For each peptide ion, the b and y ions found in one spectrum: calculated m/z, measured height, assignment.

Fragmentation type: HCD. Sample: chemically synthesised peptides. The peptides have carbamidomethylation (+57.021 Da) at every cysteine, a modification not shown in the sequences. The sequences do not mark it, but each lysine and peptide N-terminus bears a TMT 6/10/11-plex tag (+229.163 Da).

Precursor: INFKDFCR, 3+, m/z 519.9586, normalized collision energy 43
175.1190 ... 57 [y1]; 335.1496 ... 9 [y2]; 343.2543 ... 26 [b1]; 457.2972 ... 33 [b2]; 477.7551 ... 2 [y5^2];
481.3154 ... 14 [b4^2]; 482.2180 ... 92 [y3]; 538.8289 ... 100 [b5^2]; 551.2892 ... 6 [y6^2]; 597.2449 ... 10 [y4];
604.3656 ... 10 [b3]; 608.3107 ... 12 [y7^2]; 612.3631 ... 11 [b6^2]

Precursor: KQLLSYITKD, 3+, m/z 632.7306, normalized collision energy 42
294.2177 ... 29 [b1^2]; 358.2470 ... 100 [b2^2]; 414.7890 ... 91 [b3^2]; 471.3311 ... 56 [b4^2]; 491.3027 ... 30 [y2];
514.8470 ... 74 [b5^2]; 587.4281 ... 13 [b1]; 591.3526 ... 2 [y8^2]; 592.3503 ... 60 [y3]; 596.3787 ... 27 [b6^2];
652.9208 ... 8 [b7^2]; 703.4446 ... 4 [b8^2]; 705.4344 ... 27 [y4]; 715.4867 ... 17 [b2]; 828.5707 ... 13 [b3];
868.4977 ... 14 [y5]; 941.6548 ... 8 [b4]; 955.5298 ... 20 [y6]; 1028.6869 ... 9 [b5]; 1068.6139 ... 8 [y7];
1181.6979 ... 3 [y8]; 1191.7501 ... 6 [b6]; 1304.8342 ... 2 [b7]; 1309.7565 ... 2 [y9]

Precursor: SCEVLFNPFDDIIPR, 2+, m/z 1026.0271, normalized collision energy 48
175.1190 ... 42 [y1]; 272.1717 ... 58 [y2]; 317.2022 ... 24 [b1]; 385.2558 ... 9 [y3]; 477.2329 ... 31 [b2];
498.3398 ... 47 [y4]; 606.2755 ... 100 [b3]; 613.3668 ... 21 [y5]; 705.3439 ... 64 [b4]; 728.3937 ... 2 [y6];
818.4280 ... 37 [b5]; 965.4964 ... 10 [b6]; 972.5149 ... 5 [y8]; 1079.5393 ... 8 [b7]; 1233.6262 ... 2 [y10]

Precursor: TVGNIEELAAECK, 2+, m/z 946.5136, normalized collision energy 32
331.2179 ... 100 [b1]; 376.2757 ... 52 [y1]; 430.2863 ... 72 [b2]; 487.3078 ... 32 [b3]; 536.3064 ... 98 [y2];
601.3507 ... 80 [b4]; 665.3490 ... 53 [y3]; 714.4348 ... 52 [b5]; 736.3861 ... 73 [y4]; 807.4232 ... 76 [y5];
843.4774 ... 51 [b6]; 920.5073 ... 47 [y6]; 972.5200 ... 69 [b7]; 1049.5498 ... 36 [y7]; 1085.6040 ... 46 [b8];
1156.6411 ... 44 [b9]; 1178.5924 ... 48 [y8]; 1227.6782 ... 23 [b10]; 1291.6765 ... 16 [y9]; 1356.7208 ... 23 [b11];
1405.7195 ... 10 [y10]; 1462.7410 ... 34 [y11]; 1516.7515 ... 5 [b12]; 1561.8093 ... 17 [y12]